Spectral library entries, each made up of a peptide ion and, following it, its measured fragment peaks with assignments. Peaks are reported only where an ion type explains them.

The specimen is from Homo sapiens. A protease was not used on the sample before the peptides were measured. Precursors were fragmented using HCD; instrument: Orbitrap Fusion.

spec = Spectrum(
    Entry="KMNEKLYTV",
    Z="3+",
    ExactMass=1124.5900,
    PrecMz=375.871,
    peak_list={84.044: (63, "Imm-E-H2O"), 84.081: (999, "Imm-K-NH3"), 86.096: (251, "Imm-L/I"), 101.107: (32, "a1"), 102.055: (35, "Imm-E"), 104.053: (64, "Imm-M"), 118.086: (579, "y1"), 136.076: (727, "Imm-Y"), 219.134: (64, "y2"), 244.093: (46, "internal-NE"), 246.091: (43, "internal-MN"), 260.143: (33, "b2"), 357.160: (43, "b3-NH3"), 369.868: (84, "precursor-H2O+++"), 374.186: (38, "b3"), 445.727: (29, "b7-NH3++"), 454.239: (168, "b7++"), 486.203: (41, "b4-NH3"), 495.758: (460, "b8-H2O++"), 503.229: (95, "b4"), 504.764: (309, "b8++"), 506.297: (58, "internal-KLYT"), 631.323: (65, "b5"), 726.397: (32, "b6-H2O"), 744.407: (35, "b6")}
)
Confidence in the match: 0.99

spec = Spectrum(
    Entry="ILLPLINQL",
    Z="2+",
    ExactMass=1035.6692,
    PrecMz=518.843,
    peak_list={84.044: (26, "Imm-Q-NH3"), 86.096: (999, "Imm-L/I"), 132.102: (316, "y1"), 183.149: (89, "internal-LP-CO"), 199.181: (170, "a2"), 211.144: (122, "internal-LP"), 227.176: (227, "b2"), 242.150: (28, "y2-H2O"), 243.109: (39, "internal-NQ"), 243.134: (32, "y2-NH3"), 324.229: (69, "internal-LLP"), 340.260: (79, "b3"), 357.177: (26, "y3-NH3"), 374.204: (75, "y3"), 437.313: (42, "b4"), 550.398: (59, "b5"), 663.481: (100, "b6"), 680.400: (37, "y6-NH3"), 697.425: (138, "y6"), 810.510: (36, "y7")}
)
Confidence in the match: 0.99

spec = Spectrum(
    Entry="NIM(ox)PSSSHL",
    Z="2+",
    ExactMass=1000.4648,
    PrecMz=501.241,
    peak_list={86.096: (468, "Imm-L/I"), 87.055: (32, "a1"), 110.071: (340, "Imm-H"), 185.092: (24, "internal-PS"), 200.140: (793, "a2"), 211.108: (23, "b2-NH3"), 225.099: (78, "internal-SH"), 228.135: (358, "b2"), 251.151: (40, "y2-H2O"), 261.128: (23, "internal-IM(ox)"), 269.161: (225, "y2"), 311.172: (82, "b3-CH4SO"), 314.159: (41, "y6++"), 355.677: (41, "y7-CH4SO++"), 356.193: (57, "y3"), 357.160: (25, "b3-H2O"), 358.143: (32, "b3-NH3"), 375.170: (308, "b3"), 387.677: (159, "y7++"), 435.692: (31, "b8++"), 443.226: (73, "y4"), 444.220: (77, "y8++"), 469.241: (56, "precursor-CH4SO++"), 492.237: (54, "precursor-H2O++"), 492.730: (44, "precursor-NH3++"), 496.216: (84, "internal-PSSSH"), 512.247: (27, "y5-H2O"), 530.258: (80, "y5"), 609.299: (60, "y6-H2O"), 627.310: (999, "y6"), 710.347: (126, "y7-CH4SO"), 756.334: (40, "y7-H2O"), 774.345: (604, "y7")}
)
Confidence in the match: 0.99